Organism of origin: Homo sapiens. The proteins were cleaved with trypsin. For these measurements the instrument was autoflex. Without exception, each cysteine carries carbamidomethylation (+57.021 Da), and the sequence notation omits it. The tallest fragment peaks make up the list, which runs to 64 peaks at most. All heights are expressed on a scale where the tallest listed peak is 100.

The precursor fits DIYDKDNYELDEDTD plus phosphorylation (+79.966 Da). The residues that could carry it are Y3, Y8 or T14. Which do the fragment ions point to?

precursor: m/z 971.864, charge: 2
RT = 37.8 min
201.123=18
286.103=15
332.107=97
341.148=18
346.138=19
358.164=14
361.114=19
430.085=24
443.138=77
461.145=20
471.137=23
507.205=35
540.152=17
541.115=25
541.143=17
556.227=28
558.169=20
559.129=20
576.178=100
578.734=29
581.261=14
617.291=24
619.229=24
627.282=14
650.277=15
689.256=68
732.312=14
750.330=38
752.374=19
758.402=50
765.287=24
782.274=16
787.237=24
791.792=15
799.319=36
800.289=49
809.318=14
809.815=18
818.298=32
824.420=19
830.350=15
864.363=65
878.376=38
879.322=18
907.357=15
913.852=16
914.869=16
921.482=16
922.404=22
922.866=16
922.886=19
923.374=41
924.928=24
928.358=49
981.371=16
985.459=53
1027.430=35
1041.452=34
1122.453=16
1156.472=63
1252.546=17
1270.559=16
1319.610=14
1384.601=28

The modified residue is T14: DIYDKDNYELDEDT[Phospho]D. b9^2 at 578.734, b8 at 1027.430 and b9 at 1156.472: consistent with T14, not with Y8. Localization to T14 is in line with b6 at 750.330, b7 at 864.363 and b9 at 1156.472; localization to Y3 is not.

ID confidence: confident, 99%
Fragment annotation:
- a2, 201.123
- y3-98, 332.107
- y3, 430.085
- y4-98, 461.145
- b4, 507.205
- y4-18, 541.115
- y4, 559.129
- y5-98, 576.178
- b9^2, 578.734
- b5-18, 617.291
- y6-98, 689.256
- b6-18, 732.312
- b6, 750.330
- y6, 787.237
- y7-98, 818.298
- b7, 864.363
- parent-98^2, 922.866
- y8-98, 981.371
- b8, 1027.430
- b9, 1156.472
- b10-17, 1252.546
- b11, 1384.601